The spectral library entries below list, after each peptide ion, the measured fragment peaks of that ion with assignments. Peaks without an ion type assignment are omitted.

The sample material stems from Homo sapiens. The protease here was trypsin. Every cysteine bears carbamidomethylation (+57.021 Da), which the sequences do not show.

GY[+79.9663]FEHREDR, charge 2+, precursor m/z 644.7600
290.141	18	y(2)
301.057	10	b(2)
356.676	17	y(5)++
421.194	12	y(6)++
494.730	11	y(7)++
575.286	23	y(4)
577.166	9	b(4)
595.768	51	parent-H3PO4++
635.753	100	parent-H2O++
870.325	8	b(6)
971.375	9	a(7)
999.367	24	b(7)
1114.392	59	b(8)
ID confidence: secure, 99%